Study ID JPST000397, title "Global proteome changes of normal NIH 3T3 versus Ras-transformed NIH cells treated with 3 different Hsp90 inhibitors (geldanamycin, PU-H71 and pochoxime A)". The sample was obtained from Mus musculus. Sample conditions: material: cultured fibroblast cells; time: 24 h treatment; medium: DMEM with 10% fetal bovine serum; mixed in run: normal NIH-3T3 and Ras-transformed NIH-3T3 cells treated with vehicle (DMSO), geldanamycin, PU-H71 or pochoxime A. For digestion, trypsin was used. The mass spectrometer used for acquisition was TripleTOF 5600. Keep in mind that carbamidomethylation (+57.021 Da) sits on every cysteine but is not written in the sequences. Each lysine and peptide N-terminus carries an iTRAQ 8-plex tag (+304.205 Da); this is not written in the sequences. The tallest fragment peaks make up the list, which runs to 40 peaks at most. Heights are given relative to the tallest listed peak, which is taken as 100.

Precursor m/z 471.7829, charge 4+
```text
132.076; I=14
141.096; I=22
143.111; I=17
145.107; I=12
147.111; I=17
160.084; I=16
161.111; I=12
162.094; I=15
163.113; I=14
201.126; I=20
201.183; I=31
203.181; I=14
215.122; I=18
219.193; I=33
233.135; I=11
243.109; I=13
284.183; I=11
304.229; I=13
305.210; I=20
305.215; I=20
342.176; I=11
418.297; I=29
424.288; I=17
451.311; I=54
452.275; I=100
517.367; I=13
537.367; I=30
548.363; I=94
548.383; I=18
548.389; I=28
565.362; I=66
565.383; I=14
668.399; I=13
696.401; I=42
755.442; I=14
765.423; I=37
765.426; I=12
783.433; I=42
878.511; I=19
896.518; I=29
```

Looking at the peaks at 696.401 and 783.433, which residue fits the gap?
They sit 87.032 apart, and that matches serine (S) (residue mass 87.032).

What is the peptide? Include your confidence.
FLMSLVNQVPK [0.99]

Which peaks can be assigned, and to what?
{"243.109": "internal NQ", "305.210": "whole tag", "342.176": "internal VNQ", "424.288": "a1", "451.311": "y1", "452.275": "b1", "537.367": "a2", "548.363": "y2", "565.362": "b2", "668.399": "a3", "696.401": "b3", "755.442": "a4", "765.426": "b4-18", "783.433": "b4", "878.511": "b5-18", "896.518": "b5"}

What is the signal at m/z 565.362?
The ion b2 gives the peak at m/z 565.362; it corresponds to the first 2 residues (FL), charge 1+.

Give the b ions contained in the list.
b1, b2, b3, b4 and b5.

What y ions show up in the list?
y1 and y2.